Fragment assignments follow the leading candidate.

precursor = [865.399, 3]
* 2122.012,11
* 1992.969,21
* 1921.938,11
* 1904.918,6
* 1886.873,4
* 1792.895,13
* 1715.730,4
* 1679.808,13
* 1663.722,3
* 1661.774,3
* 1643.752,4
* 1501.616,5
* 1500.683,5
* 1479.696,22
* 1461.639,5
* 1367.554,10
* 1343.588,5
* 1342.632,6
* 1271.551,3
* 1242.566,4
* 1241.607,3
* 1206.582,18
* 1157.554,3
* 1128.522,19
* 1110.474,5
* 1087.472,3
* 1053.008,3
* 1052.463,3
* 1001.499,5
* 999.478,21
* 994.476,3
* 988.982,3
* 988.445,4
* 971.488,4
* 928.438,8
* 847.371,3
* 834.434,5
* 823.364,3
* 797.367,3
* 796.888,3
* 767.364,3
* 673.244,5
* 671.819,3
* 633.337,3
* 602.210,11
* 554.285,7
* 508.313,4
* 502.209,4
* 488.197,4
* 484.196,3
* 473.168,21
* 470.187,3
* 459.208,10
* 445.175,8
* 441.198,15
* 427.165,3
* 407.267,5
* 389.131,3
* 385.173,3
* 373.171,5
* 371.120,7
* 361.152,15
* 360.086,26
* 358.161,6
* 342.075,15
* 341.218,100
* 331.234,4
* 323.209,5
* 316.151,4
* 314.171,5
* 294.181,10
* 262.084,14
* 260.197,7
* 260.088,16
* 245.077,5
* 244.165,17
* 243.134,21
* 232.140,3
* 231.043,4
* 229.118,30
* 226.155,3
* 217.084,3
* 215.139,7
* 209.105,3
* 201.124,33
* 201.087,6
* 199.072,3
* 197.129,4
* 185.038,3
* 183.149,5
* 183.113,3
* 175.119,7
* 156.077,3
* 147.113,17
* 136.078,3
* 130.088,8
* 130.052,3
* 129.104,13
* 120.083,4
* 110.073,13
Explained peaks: 147.113 -> y(1) +K | 260.197 -> y(2) +L | 331.234 -> y(3) +A | 834.434 -> y(8) | 971.488 -> y(9) +H | 1157.554 -> y(11) +GE | 1342.632 -> y(13) +AN | 671.819 -> y(13)^2 | 1479.696 -> y(14) +H | 796.888 -> y(15)^2 +L | 1679.808 -> y(16) +S | 1792.895 -> y(17) +L | 1921.938 -> y(18) +E | 1992.969 -> y(19) +A | 2122.012 -> y(20) +E | 231.043 -> b(2) +C[Pyro-carbamidomethyl]S | 360.086 -> b(3) +E | 473.168 -> b(4) +L | 602.210 -> b(5) +E | 673.244 -> b(6) +A | 130.088 -> y(1)-NH3 | 1904.918 -> y(18)-NH3 | 1053.008 -> y(20)-NH3^2 | 342.075 -> b(3)-H2O | 445.175 -> a(4) | 314.171 -> internal-LEA | 459.208 -> internal-SELE | 110.073 -> Imm-H
Ranking:
1) C[Pyro-carbamidomethyl]SELEAELSLHANGEHSNSNTALK (prob. 75%)

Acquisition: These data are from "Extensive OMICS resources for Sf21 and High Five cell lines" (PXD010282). Organisms in this study: Spodoptera frugiperda and Trichoplusia ni. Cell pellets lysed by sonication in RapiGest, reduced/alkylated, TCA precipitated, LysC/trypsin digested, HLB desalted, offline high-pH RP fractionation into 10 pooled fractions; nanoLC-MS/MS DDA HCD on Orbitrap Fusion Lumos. Sample conditions: strain: Sf21; material: cells; extract: tryptic peptides, high pH reversed-phase prefractionated; method: MaxQuant Andromeda peak list, HCD FTMS. Digestion enzyme: trypsin. Note that fragments of known charge are reported as if singly charged.